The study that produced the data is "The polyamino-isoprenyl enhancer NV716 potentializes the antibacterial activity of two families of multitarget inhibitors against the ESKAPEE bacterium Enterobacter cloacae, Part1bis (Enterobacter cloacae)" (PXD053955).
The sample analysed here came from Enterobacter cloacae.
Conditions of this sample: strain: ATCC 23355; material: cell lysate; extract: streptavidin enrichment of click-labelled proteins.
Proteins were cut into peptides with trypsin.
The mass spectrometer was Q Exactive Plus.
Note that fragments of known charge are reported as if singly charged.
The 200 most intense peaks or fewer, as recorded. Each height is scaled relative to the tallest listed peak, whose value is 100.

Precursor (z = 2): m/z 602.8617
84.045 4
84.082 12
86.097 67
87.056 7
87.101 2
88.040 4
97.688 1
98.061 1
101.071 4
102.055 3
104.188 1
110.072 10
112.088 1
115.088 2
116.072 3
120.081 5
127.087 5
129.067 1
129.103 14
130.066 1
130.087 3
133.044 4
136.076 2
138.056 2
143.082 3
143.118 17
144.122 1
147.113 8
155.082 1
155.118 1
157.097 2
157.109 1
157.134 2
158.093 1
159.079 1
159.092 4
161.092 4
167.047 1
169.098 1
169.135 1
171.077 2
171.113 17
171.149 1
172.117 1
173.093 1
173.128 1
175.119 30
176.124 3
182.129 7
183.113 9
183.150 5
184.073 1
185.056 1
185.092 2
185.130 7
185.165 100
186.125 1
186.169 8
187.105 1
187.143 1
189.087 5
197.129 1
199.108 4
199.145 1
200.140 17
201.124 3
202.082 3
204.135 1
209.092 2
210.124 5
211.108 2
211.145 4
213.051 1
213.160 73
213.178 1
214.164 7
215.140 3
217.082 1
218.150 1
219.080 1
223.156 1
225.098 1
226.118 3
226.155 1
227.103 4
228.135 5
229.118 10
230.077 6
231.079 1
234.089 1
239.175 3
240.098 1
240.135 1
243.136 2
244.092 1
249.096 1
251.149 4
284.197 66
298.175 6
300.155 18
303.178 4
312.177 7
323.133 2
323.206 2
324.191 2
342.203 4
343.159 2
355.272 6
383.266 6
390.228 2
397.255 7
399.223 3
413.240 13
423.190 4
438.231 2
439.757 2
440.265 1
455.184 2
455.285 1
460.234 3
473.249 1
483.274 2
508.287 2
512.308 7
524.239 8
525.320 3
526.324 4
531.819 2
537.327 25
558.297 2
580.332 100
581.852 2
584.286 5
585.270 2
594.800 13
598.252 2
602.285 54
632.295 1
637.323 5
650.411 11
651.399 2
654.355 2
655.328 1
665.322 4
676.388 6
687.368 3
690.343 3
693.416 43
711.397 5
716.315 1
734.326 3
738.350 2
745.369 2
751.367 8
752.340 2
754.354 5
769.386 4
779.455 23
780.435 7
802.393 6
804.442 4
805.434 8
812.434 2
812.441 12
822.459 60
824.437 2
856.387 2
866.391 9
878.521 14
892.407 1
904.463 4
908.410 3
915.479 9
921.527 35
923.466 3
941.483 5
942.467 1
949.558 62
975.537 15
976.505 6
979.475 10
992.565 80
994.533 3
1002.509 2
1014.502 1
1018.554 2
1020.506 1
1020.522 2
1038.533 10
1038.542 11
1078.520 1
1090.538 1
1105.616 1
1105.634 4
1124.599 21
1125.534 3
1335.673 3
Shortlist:
1) VIAVELPK[+43.0058]HR: probable, 90%
PTMs: carbamylation on K8; Mass error: +0.0 ppm; Explained intensity: 56%; Bonds covered: 8 of 9; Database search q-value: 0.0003; Observed mass: 1203.709 Da
Marked peaks:
m/z 84.05: immonium E-H2O
m/z 86.10: immonium L/I
m/z 87.10: immonium L/I M+1
m/z 102.06: immonium E
m/z 110.07: immonium H
m/z 112.09: immonium R-NH3
m/z 143.12: int(AV-CO)
m/z 144.12: int(AV-CO) M+1
m/z 157.11: y1-H2O
m/z 157.13: int(IA-CO)
m/z 158.09: y1-NH3
m/z 171.11: int(AV)
m/z 172.12: int(AV) M+1
m/z 175.12: y1
m/z 176.12: y1 M+1
m/z 183.15: int(LP-CO)
m/z 185.13: int(IA)
m/z 185.17: a2
m/z 186.17: a2 M+1
m/z 201.12: int(VE-CO)
m/z 211.11: int(VE-H2O)
m/z 211.15: int(LP)
m/z 213.16: b2
m/z 214.16: b2 M+1
m/z 215.14: int(EL-CO)
m/z 229.12: int(VE)
m/z 243.14: int(EL)
m/z 284.20: b3
m/z 300.16: int(AVE)
m/z 312.18: y2
m/z 324.19: int(VEL-H2O)
m/z 342.20: int(VEL)
m/z 355.27: a4
m/z 383.27: b4
m/z 413.24: int(IAVE)
m/z 483.27: y3
m/z 512.31: b5
m/z 580.33: y4
m/z 676.39: y5-NH3
m/z 693.42: y5
m/z 804.44: y6-H2O
m/z 805.43: y6-NH3
m/z 822.46: y6
m/z 921.53: y7
m/z 975.54: y8-NH3
m/z 992.57: y8